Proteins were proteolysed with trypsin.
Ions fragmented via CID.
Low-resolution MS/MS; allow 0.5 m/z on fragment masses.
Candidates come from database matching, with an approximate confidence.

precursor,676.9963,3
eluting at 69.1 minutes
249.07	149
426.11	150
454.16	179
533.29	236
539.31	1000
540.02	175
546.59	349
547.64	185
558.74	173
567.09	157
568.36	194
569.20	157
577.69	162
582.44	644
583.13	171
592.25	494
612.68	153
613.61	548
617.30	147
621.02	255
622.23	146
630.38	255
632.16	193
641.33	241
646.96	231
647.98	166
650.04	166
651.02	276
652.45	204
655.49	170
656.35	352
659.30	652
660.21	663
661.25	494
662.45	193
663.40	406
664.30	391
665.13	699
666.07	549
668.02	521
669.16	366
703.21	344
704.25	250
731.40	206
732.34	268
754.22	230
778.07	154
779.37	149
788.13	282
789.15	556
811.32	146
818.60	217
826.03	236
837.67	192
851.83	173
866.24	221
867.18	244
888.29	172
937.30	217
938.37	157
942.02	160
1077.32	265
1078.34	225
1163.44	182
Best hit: (pyro)-QGWVLHPYQAYNNWAAK, probability 0.99
Mass error: +1.4 ppm | Share of listed intensity explained: 19% | Bond coverage: 9 of 16 | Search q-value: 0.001 | Neutral mass: 2027.967 Da | Stretches of unproven order: Q1-V4, P7-Y8, W14-A16
Annotated peaks: {"y6": 703.21, "y7 +Y": 866.24, "y8 +A": 937.30, "y9^2 +Q": 533.29, "y11^2 +PY": 663.40, "y12^2 +H": 732.34, "b4": 454.16, "b9^2": 546.59, "b10 +A": 1163.44, "b10^2": 582.44, "b13^2 +YNN": 778.07, "b16^2 +WAA": 942.02, "y8 isotope": 938.37}